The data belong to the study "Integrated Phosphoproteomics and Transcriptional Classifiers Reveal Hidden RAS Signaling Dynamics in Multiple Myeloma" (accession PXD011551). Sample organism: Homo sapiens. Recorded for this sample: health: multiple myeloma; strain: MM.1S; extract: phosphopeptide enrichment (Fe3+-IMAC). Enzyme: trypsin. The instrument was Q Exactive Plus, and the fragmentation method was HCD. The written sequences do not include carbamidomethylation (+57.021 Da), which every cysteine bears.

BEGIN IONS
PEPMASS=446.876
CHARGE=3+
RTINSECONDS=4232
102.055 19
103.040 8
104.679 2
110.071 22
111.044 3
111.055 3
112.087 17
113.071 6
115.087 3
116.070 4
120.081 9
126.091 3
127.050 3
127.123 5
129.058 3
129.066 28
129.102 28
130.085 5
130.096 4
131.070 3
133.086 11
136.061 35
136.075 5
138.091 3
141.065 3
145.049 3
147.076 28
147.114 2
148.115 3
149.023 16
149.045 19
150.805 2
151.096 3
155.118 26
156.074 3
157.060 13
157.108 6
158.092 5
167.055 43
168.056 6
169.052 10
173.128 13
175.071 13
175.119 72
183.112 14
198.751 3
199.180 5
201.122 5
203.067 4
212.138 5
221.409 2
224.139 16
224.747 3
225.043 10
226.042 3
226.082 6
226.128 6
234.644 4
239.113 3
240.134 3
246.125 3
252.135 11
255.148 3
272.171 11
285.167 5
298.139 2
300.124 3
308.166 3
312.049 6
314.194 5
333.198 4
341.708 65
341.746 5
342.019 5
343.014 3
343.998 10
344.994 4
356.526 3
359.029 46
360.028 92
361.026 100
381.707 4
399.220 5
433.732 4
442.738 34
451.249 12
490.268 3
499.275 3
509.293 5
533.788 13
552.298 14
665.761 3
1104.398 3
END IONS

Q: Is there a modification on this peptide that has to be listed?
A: Modified: yes (phosphorylation on S3).

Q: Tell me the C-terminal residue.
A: It is arginine (R).

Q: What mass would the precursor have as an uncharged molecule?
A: Evaluating 3 × (m/z − 1.00728) gives 1337.606 Da.

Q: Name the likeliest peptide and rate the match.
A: SSS[+79.9663]LSDLTHRR (confidence 0.90); alternatively SSSLS[+79.9663]DLTHRR (confidence 0.05)

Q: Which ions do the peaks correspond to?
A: 175.119 is y1+, 234.644 is y3++, 285.167 is y4++, 341.708 is y5++, 399.220 is y6++, 442.738 is y7++, 499.275 is y8++, 175.071 is b2+, 157.108 is y1-H2O+, 158.092 is y1-NH3+, 314.194 is y2-NH3+, 451.249 is y3-NH3+, 226.128 is y3-NH3++, 552.298 is y4-NH3+, 333.198 is y5-NH3++, 433.732 is y7-H2O++, 533.788 is y9-H3PO4++, 157.060 is b2-H2O+, 147.076 is a2+, 110.071 is Imm-H, 112.087 is Imm-R-NH3